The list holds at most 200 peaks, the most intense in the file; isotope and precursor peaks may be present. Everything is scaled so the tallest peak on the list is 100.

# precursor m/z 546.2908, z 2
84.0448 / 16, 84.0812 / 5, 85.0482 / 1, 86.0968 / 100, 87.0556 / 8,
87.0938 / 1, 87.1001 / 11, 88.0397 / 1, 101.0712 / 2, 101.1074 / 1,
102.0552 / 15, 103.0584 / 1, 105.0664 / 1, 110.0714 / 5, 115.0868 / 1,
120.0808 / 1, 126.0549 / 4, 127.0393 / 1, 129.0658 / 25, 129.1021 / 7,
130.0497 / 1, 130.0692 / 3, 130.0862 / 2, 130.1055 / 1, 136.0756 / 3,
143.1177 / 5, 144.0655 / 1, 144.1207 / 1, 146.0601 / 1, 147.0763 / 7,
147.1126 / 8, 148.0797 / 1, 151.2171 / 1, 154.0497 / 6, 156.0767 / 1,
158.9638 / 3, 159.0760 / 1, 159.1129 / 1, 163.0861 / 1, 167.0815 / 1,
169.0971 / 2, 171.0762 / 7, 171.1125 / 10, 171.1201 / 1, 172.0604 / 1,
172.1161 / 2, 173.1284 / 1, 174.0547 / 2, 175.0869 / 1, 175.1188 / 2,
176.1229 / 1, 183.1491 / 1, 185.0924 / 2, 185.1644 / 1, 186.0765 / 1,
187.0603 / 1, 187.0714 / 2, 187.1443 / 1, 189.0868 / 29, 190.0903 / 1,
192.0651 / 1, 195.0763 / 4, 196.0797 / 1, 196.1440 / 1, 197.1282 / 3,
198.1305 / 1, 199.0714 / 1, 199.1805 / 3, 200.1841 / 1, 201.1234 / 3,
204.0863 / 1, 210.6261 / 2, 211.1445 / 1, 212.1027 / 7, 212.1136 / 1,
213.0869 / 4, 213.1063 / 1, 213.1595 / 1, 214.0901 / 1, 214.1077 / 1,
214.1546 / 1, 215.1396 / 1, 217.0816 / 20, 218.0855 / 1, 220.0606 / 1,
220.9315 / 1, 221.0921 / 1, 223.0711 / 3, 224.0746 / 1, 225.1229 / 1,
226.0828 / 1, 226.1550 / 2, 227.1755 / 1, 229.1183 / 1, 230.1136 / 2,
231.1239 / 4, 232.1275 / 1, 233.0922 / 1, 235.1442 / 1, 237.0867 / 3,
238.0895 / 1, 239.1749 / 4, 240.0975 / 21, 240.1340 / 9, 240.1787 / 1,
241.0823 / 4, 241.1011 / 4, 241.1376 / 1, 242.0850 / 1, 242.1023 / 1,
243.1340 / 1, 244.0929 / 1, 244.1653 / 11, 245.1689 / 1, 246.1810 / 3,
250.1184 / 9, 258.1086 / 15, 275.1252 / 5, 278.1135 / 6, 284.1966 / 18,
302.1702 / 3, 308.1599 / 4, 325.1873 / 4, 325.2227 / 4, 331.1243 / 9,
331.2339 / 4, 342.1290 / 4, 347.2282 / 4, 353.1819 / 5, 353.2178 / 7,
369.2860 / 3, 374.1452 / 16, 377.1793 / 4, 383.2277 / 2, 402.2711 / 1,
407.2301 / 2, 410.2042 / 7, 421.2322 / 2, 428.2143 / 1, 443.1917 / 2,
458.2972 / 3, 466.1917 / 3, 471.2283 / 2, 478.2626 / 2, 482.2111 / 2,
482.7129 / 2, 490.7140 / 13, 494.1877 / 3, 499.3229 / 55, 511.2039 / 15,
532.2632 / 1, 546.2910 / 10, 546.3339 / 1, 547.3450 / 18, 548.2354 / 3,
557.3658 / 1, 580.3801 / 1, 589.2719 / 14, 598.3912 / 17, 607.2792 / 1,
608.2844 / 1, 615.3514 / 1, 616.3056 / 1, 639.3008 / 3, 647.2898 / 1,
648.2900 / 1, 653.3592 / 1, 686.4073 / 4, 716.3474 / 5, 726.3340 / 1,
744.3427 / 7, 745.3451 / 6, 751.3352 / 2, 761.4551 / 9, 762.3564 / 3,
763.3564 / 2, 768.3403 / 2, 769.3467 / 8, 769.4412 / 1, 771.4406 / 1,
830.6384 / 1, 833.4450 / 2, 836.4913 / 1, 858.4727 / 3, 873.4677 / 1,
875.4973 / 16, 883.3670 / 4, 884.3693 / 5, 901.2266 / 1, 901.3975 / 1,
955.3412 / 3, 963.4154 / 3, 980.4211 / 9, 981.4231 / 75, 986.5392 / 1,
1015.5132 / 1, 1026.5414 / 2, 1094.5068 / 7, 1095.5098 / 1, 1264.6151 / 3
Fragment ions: 147.1126 y1 +K | 331.2339 y3 +AL | 402.2711 y4 +A | 499.3229 y5 +P | 598.3912 y6 +V | 761.4551 y7 +Y | 875.4973 y8 +N | 217.0816 b2 +SE | 331.1243 b3 +N | 494.1877 b4 +Y | 129.1021 y1-H2O | 130.0862 y1-NH3 | 858.4727 y8-NH3 | 199.0714 b2-H2O | 189.0868 a2 | 466.1917 a4 | 546.2910 precursor 2+ | 240.1340 internal PAA | 353.2178 internal PAAL | 377.1793 internal NYV | 84.0448 Imm-E-H2O | 84.0812 Imm-K-NH3 | 86.0968 Imm-L/I | 87.0556 Imm-N | 101.1074 Imm-K | 102.0552 Imm-E | 136.0756 Imm-Y | 85.0482 Imm-E-H2O isotope | 87.1001 Imm-L/I isotope | 103.0584 Imm-E isotope | 190.0903 a2 isotope | 218.0855 b2 isotope
Leading candidate: SENYVPAALK
Probability correct: 0.99
Monoisotopic mass: 1090.5659 Da
Intensity explained: 40%
Bonds covered: 7 of 9
Order not shown by the fragments: S1-E2, A8-L9

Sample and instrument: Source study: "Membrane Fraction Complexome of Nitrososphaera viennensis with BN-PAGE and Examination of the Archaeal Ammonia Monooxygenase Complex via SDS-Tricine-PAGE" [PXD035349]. The sample comes from Nitrososphaera viennensis EN76. Conditions of this sample: strain: EN76; material: membrane fraction; medium: freshwater medium with ammonium chloride and pyruvate; setting: continuous bioreactor culture; extract: n-dodecyl-beta-D-maltoside solubilised membrane proteins, gel bands. Digestion: trypsin. Spectrometer: Q Exactive HF. The peak lists were processed by MaxQuant, which moves fragments of known charge to their 1+ m/z.